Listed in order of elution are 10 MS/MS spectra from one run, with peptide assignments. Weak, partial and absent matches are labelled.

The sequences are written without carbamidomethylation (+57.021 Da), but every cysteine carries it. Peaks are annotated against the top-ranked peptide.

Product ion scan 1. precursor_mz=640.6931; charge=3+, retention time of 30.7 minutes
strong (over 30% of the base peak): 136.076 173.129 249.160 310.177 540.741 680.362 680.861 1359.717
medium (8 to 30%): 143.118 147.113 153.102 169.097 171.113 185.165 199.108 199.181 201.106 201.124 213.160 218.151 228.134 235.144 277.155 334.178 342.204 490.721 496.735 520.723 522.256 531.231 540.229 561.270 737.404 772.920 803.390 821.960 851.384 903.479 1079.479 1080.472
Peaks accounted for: y1 = 147.113 | y11 = 1359.717 | y11++ = 680.362 | y14++ = 821.960 | y15++ = 903.479 | b2 = 277.155 | a2 = 249.160 | int YVA = 334.178 | imm(Y) = 136.076 | y11++ isotope = 680.861
Sequence: IYVAIPKEEEERLTTK as its M+1 isotope 50%

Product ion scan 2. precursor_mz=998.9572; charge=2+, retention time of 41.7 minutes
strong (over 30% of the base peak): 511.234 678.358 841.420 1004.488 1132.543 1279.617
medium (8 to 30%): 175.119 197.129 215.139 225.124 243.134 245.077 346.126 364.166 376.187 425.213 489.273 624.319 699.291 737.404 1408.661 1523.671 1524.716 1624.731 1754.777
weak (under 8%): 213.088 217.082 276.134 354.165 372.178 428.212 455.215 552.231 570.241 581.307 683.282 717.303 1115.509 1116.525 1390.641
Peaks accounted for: y1 = 175.119 | y3 = 425.213 | y5 = 581.307 | y6 = 678.358 | y7 = 841.420 | y8 = 1004.488 | y9 = 1132.543 | y10 = 1279.617 | y11 = 1408.661 | y12 = 1523.671 | y13 = 1624.731 | b2 = 243.134 | b3 = 372.178 | b6 = 717.303 | y9-NH3 = 1115.509 | y11-H2O = 1390.641 | b2-H2O = 225.124 | b3-H2O = 354.165 | b4-H2O = 455.215 | b5-H2O = 570.241 | b6-H2O = 699.291 | a2 = 215.139 | int TD = 217.082 | int DE = 245.077 | int FQ = 276.134 | int ETD = 346.126
Sequence: ELETDEFQYYPGVSYR as its M+1 isotope 99%
Bond coverage: 12 of 15

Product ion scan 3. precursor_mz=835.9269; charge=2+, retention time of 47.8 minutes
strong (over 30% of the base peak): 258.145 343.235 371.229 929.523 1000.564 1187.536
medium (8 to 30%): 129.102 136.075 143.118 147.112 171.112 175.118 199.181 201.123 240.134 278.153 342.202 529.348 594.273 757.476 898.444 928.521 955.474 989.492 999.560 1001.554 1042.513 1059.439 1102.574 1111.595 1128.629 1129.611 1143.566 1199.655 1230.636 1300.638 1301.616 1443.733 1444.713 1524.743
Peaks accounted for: y1 = 147.112 | y2 = 278.153 | y10 = 1187.536 | y10++ = 594.273 | b2 = 201.123 | b3 = 258.145 | b4 = 371.229 | b10 = 989.492 | b11 = 1102.574 | b12 = 1230.636 | b14 = 1524.743 | y1-H2O = 129.102 | b3-H2O = 240.134 | a4 = 343.235 | int GI-CO = 143.118 | int GI = 171.112 | imm(Y) = 136.075
Sequence: LSGIIPEADAIQYMK plus a sodium ion in place of a proton (+21.982 Da), site not determined 90%

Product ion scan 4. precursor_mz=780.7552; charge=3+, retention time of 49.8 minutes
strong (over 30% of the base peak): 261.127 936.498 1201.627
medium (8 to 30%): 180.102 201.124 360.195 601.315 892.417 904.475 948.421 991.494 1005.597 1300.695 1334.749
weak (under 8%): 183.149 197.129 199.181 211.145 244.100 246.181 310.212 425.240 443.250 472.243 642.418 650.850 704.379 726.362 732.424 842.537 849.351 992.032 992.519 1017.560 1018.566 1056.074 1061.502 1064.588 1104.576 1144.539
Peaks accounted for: y6 = 726.362 | y8 = 936.498 | y9 = 1064.588 | b7 = 849.351 | b8 = 948.421 | b9 = 1061.502 | y19-NH3++ = 1104.576 | b10-H2O = 1144.539 | b18-H2O++ = 992.519
Sequence: NAYEHYAVITLKPLSAVMYR as its M+1 isotope 90%
Bond coverage: 6 of 19

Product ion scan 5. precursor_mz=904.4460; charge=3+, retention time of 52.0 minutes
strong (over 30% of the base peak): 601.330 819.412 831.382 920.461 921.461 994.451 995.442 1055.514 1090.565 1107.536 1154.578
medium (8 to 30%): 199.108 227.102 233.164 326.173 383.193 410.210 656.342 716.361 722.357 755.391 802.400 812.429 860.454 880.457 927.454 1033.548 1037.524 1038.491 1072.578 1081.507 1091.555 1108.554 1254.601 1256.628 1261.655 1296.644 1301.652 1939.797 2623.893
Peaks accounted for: none made
Sequence: no confident match

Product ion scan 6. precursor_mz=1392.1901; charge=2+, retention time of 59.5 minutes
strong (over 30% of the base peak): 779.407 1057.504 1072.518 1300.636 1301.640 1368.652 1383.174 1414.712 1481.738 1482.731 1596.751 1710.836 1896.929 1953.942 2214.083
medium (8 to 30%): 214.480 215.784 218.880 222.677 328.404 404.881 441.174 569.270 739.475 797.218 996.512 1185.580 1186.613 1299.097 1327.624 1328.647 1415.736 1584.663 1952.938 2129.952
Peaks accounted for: y6 = 779.407 | y8 = 1057.504 | y11 = 1368.652 | y12 = 1481.738 | y13 = 1596.751 | y16 = 1952.938 | b6 = 569.270 | b10 = 1072.518 | b12 = 1300.636 | b12 isotope = 1301.640 | y12 isotope = 1482.731 | y16 isotope = 1953.942
Sequence: KGPGNDFLGWIDLPVDYDKEEFAR as its M+2 isotope 90%
Bond coverage: 8 of 23

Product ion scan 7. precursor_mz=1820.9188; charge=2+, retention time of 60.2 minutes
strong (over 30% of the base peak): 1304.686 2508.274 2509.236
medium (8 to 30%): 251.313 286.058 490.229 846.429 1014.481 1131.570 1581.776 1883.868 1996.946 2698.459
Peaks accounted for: y11 = 1304.686 | y14 = 1581.776 | y23 = 2509.236 | b4 = 490.229 | b8 = 846.429 | b11 = 1131.570 | b10-H2O = 1014.481
Sequence: FVDQLSGVDAVPSDIVISTN(deam)GGYPLDQNIYQSVK as its M+1 isotope 40% or FVDQLSGVDAVPSDIVISTNGGYPLDQNIYQSVK as its M+2 isotope 20%

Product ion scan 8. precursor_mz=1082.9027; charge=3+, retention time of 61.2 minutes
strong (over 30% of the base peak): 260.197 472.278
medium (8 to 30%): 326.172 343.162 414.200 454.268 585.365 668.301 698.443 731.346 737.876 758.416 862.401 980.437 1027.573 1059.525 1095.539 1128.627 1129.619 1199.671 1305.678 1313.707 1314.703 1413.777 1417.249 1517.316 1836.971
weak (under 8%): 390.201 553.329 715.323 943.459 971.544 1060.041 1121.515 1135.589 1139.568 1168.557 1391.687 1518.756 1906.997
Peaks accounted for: y2 = 260.197 | y4 = 472.278 | y5 = 585.365 | y6 = 698.443 | y10 = 1027.573 | y11 = 1128.627 | y12 = 1199.671 | y13 = 1313.707 | y18 = 1836.971 | b3 = 343.162 | b4 = 414.200 | b7 = 715.323 | b8 = 862.401 | y4-H2O = 454.268 | b9-H2O = 943.459 | int PDI = 326.172 | y13 isotope = 1314.703
Sequence: NVEATAEFVDGFKPDIVVNATGSNALLPDIK as its M+2 isotope 65% or NVEATAEFVDGFKPDIVVN(deam)ATGSNALLPDIK as its M+1 isotope 25%

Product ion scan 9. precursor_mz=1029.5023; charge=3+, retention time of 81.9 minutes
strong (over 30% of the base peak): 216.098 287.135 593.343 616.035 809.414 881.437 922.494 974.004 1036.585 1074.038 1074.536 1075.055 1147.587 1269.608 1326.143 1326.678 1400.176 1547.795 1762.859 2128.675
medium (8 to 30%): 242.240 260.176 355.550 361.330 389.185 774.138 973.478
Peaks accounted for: y5 = 593.343 | y7 = 809.414 | y8 = 922.494 | y15++ = 881.437 | y17++ = 973.478 | b2 = 216.098 | b3 = 287.135
Sequence: TNAFLDEFAEALSQCDHVIITDIYAAR as its M+3 isotope 55% or TNAFLDEFAEALSQ(deam)CDHVIITDIYAAR as its M+2 isotope 30%

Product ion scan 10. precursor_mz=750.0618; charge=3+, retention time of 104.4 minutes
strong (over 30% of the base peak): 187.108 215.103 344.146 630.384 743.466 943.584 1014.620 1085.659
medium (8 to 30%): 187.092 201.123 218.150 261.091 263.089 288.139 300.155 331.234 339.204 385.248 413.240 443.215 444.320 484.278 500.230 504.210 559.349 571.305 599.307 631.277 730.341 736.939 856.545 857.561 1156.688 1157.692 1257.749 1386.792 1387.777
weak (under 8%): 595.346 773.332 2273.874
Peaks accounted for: y2 = 218.150 | y3 = 331.234 | y4 = 444.320 | y5 = 559.349 | y6 = 630.384 | y7 = 743.466 | y8 = 856.545 | y9 = 943.584 | y10 = 1014.620 | y11 = 1085.659 | y12 = 1156.688 | y13 = 1257.749 | y14 = 1386.792 | b2 = 215.103 | b3 = 344.146 | b4 = 443.215 | b5 = 500.230 | b6 = 599.307 | b7 = 730.341 | y2-NH3 = 201.123 | a2 = 187.108 | int ME = 261.091 | int MM = 263.089 | int GVM = 288.139 | int IAD = 300.155 | int ASLI = 385.248 | int LIAD = 413.240 | y12 isotope = 1157.692
Sequence: DVEVGVMMETAAASLIADILAK as its M+1 isotope 99%
Bond coverage: 19 of 21

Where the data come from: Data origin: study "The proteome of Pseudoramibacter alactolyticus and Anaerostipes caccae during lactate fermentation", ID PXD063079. The study's record names Anaerostipes caccae and Pseudoramibacter alactolyticus. Recorded for this sample: material: cells; time: mid-exponential phase. enzyme=trypsin. Acquisition details: instrument Q Exactive, fragmentation HCD.